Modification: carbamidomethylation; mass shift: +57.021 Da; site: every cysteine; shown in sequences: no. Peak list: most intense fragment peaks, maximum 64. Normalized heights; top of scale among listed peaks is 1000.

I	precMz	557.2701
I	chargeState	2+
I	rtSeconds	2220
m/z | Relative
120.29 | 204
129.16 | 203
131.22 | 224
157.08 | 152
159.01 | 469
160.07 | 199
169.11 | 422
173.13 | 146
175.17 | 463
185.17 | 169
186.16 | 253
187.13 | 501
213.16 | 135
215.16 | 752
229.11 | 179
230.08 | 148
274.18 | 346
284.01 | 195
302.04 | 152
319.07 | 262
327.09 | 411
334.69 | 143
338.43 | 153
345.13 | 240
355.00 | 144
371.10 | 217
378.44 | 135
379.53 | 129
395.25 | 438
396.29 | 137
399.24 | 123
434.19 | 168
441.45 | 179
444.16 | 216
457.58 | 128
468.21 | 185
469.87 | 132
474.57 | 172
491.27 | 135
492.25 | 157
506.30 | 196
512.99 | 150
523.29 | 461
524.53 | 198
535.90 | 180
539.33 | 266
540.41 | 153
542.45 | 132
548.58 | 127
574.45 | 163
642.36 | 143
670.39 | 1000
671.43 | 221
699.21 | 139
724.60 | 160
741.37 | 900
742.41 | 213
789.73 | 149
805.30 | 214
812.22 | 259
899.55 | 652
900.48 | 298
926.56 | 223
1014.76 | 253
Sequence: VDSAAFQGYR (prob. 99%)
Theoretical neutral mass: 1112.5251 Da
Mass error: +0.5 ppm
Matched intensity: 46%
Peak assignments:
| m/z | ion |
|---|---|
| 157.08 | y1-H2O |
| 175.17 | y1 |
| 187.13 | a2 |
| 215.16 | b2 |
| 274.18 | a3 |
| 302.04 | b3 |
| 345.13 | a4 |
| 395.25 | y3 |
| 396.29 | y3 M+1 |
| 444.16 | b5 |
| 506.30 | y4-NH3 |
| 523.29 | y4 |
| 548.58 | prec-H2O²⁺ |
| 670.39 | y5 |
| 671.43 | y5 M+1 |
| 741.37 | y6 |
| 742.41 | y6 M+1 |
| 899.55 | y8 |
| 900.48 | y8 M+1 |

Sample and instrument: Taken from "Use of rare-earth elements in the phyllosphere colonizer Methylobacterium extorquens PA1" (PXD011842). Species of origin: Methylorubrum extorquens PA1. Digestion: trypsin. Fragmentation by HCD; spectra measured on Orbitrap Fusion. The fragment scans are low resolution (about ±0.5 m/z).